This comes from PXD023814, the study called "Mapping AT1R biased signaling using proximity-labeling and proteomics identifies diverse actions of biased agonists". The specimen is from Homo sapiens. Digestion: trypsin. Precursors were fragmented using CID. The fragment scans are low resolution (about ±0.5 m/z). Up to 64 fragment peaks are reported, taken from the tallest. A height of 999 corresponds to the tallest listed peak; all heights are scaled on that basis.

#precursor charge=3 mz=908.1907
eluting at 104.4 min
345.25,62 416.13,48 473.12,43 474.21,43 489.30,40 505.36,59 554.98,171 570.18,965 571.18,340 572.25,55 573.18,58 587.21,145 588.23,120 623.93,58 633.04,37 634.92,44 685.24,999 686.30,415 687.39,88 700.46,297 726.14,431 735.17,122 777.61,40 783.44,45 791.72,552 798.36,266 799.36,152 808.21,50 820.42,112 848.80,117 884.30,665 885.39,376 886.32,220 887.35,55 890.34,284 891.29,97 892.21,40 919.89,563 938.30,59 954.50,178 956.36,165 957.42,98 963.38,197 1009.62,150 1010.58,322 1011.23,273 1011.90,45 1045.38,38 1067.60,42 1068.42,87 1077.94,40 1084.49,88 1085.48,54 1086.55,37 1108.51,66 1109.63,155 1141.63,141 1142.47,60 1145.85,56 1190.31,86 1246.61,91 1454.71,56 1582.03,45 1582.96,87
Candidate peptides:
1. [TMT6plex]-MIILPLVVC[Carbamidomethyl]SLIGGAASLDPGALGR, probability 0.99
Modifications: a TMT 6/10/11-plex tag on the N-terminus and carbamidomethylation on C9; Formula: C119[13C]4H213N30[15N]O33S2; Calculated monoisotopic mass: 2721.5488 Da; Precursor mass error: +0.5 ppm; Cleavages seen: 16 of 24; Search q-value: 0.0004; Organism: Homo sapiens; Order not fixed by the main ion series: M1-I3, P5-V7, S10-I12, G14-A15, G24-R25
Assignments:
m/z 345.25: y3
m/z 416.13: y4
m/z 473.12: y5
m/z 570.18: y6
m/z 685.24: y7
m/z 798.36: y8
m/z 956.36: y10
m/z 1084.49: y12
m/z 1141.63: y13
m/z 1454.71: y16
m/z 808.21: y17²⁺
m/z 1011.90: y21²⁺
m/z 587.21: b3
m/z 700.46: b4
m/z 1009.62: b7
m/z 1108.51: b8
m/z 554.98: b8²⁺
m/z 1582.03: b12
m/z 791.72: b12²⁺
m/z 820.42: b13²⁺
m/z 884.30: b15²⁺
m/z 919.89: b16²⁺
m/z 1246.61: b23²⁺
m/z 938.30: y10-H2O
m/z 1010.58: b18-H2O²⁺
m/z 963.38: y20²⁺ or b17²⁺
m/z 1068.42: y22²⁺ or b19-H2O²⁺
m/z 686.30: y7 13C
m/z 799.36: y8 13C
m/z 957.42: y10 13C
m/z 1085.48: y12 13C
m/z 1142.47: y13 13C